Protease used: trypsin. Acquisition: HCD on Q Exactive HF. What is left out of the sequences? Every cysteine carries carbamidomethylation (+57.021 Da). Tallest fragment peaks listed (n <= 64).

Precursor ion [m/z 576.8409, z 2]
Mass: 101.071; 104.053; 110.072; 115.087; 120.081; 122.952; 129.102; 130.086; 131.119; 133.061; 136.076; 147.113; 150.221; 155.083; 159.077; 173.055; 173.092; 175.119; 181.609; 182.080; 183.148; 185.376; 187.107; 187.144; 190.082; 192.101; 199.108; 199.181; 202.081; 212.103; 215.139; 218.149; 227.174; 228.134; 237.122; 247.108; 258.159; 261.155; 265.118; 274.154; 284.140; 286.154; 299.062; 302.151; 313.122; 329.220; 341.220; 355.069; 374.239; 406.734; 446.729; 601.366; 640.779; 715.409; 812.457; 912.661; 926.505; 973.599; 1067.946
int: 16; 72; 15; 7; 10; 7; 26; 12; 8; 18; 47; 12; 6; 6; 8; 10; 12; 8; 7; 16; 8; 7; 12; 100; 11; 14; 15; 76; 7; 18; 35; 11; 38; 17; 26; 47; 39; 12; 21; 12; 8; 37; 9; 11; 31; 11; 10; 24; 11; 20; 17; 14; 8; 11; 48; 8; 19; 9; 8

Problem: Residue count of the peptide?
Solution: A total of 11 residues.

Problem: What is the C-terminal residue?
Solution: Lysine, written K.

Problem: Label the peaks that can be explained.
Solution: y1 at 147.113, y2 at 261.155, y3 at 374.239, y6 at 601.366, y7 at 715.409, y8 at 812.457, y8(2+) at 406.734, y9 at 926.505, b2 at 227.174, b3 at 341.220, y1-H2O at 129.102, y1-NH3 at 130.086, a2 at 199.181, internal-AGV at 228.134

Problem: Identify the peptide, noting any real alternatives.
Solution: LLNPNAGVLNK (99%)

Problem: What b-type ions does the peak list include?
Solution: b2 and b3.

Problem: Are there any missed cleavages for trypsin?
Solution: Zero missed sites.

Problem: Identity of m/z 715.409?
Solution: m/z 715.409, ion y7, the last 7 residues (NAGVLNK), charge 1+.

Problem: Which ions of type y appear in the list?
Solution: y1, y2, y3, y6, y7, y8 and y9.